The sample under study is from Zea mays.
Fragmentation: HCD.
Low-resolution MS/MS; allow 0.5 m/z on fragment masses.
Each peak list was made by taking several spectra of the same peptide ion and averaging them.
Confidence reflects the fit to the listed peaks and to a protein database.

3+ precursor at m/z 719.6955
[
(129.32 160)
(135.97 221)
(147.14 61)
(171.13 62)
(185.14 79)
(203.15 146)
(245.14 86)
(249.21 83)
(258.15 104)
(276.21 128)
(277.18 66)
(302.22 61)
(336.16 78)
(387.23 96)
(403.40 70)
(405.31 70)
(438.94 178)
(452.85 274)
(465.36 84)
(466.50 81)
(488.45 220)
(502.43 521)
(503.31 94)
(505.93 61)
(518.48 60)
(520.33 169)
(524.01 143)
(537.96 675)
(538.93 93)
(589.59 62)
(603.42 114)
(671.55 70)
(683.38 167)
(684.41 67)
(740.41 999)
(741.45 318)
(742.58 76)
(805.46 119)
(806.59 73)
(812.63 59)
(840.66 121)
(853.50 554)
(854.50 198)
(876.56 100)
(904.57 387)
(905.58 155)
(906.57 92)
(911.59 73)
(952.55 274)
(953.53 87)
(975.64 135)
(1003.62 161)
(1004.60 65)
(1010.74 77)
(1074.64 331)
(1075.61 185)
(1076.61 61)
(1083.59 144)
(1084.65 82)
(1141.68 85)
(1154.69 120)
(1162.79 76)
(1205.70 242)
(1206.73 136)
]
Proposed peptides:
1. AYM(+15.99)RPLGVVAMVLGYDEEK (99%)
Monoisotopic mass: 2156.0646 Da
Backbone bonds with an ion: 12 of 18
Order not shown by the fragments: A1-G7
Fragment assignments: 740.41 [y6], 537.96 [b10^2+], 853.50 [y7], 502.43 [b9^2+], 904.57 [b8], 1074.64 [b10], 741.45 [y6 iso1], 452.85 [b8^2+], 952.55 [y8], 1205.70 [b11], 854.50 [y7 iso1], 1075.61 [b10 iso1], 520.33 [y4], 683.38 [y5], 1003.62 [b9], 905.58 [b8 iso1], 203.15 [y3^2+], 1083.59 [y9], 1206.73 [b11 iso1], 276.21 [y2], 1154.69 [y10], 805.46 [b7], 603.42 [b11^2+], 258.15 [y2-H2O], 876.56 [a8], 387.23 [y3-H2O], 953.53 [y8 iso1], 1084.65 [y9 iso1], 806.59 [b7 iso1], 403.40 [b7^2+], 405.31 [y3], 684.41 [y5 iso1], 1004.60 [b9 iso1], 147.14 [y1]